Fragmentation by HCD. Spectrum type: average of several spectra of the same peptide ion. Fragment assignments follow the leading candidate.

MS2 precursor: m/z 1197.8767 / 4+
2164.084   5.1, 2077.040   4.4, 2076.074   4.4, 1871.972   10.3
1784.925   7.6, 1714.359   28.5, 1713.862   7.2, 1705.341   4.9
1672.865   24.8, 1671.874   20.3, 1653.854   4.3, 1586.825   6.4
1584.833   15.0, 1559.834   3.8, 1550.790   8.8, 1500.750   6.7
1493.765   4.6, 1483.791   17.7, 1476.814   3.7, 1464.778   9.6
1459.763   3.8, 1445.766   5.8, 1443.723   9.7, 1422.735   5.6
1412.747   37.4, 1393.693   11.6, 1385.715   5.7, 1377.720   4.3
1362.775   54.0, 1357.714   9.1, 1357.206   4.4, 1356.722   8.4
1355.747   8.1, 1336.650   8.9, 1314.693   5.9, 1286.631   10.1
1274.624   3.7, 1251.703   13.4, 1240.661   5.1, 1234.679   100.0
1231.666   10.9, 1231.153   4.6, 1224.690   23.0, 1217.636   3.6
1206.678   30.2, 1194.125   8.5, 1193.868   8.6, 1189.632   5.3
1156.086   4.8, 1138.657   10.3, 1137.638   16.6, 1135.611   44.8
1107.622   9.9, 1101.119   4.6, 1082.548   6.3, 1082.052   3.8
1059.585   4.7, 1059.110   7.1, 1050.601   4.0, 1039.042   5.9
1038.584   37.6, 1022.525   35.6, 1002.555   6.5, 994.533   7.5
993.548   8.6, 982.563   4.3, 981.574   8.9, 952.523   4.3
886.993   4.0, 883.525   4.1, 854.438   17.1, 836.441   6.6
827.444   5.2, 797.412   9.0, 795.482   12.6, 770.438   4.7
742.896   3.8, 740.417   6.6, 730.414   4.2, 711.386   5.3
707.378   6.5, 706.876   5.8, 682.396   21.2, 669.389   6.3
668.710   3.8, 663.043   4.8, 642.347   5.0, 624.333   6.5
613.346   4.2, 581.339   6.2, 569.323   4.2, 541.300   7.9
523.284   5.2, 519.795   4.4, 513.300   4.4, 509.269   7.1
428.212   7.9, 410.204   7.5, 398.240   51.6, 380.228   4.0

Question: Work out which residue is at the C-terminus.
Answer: Lysine, K.

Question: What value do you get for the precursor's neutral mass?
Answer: 4787.478 Da, found by subtracting 1.00728 from the m/z and multiplying the difference by 4.

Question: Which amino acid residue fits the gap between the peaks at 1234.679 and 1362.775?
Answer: The residue mass of lysine (K) is 128.095, which matches the gap of 128.096.

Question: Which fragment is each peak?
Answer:
y_4 398.24
y_6 682.40
y_7 795.48
y_8 981.57
y_9 1038.58
y_9(2+) 519.80
y_10 1137.64
y_10(2+) 569.32
y_11 1224.69
y_12 1355.75
y_13 1412.75
y_13(2+) 706.88
y_14 1483.79
y_15 1584.83
y_16 1671.87
y_16(2+) 836.44
y_17 1784.93
y_18 1871.97
y_20 2076.07
y_21(2+) 1082.05
y_25(2+) 1336.65
y_27(2+) 1443.72
y_29(2+) 1550.79
y_32(2+) 1713.86
y_44(3+) 1559.83
b_5 581.34
b_7 797.41
b_8 854.44
b_10 1022.53
b_11 1135.61
b_12 1234.68
b_13 1362.78
b_14(2+) 730.41
b_19(2+) 1002.56
b_19(3+) 668.71
b_20(2+) 1059.11
b_22(2+) 1189.63
b_25(2+) 1357.21
b_26(2+) 1385.72
y_4-H2O 380.23
y_5-NH3 509.27
y_11-H2O 1206.68
y_16-H2O 1653.85
y_16-H2O(2+) 827.44
y_32-NH3(2+) 1705.34
b_12-NH3 1217.64
b_17-NH3(2+) 886.99
b_19-H2O(2+) 993.55
b_20-NH3(2+) 1050.60
b_21-NH3(2+) 1101.12
b_23-H2O(2+) 1231.15
b_23-NH3(2+) 1231.67
b_28-H2O(2+) 1493.77
a_10 994.53
a_11 1107.62
PTQT internal 428.21
GWIR internal 513.30
PTQTL internal 541.30
PTQTLT internal 642.35
y_13(2+) M+1 707.38
y_8 M+1 982.56
y_21(2+) M+1 1082.55
y_10 M+1 1138.66
b_25(2+) M+1 1357.71
y_16 M+1 1672.87
y_32(2+) M+1 1714.36

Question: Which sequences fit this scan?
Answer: Q[Gln->pyro-Glu]VTLRESGPALVKPTQTLTLTC[Carbamidomethyl]TFSGFSLSTAGMSVGWIRQPPGK - very high

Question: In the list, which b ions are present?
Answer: b5, b7, b8, b10, b11, b12, b13, b14, b19, b20, b22, b25 and b26.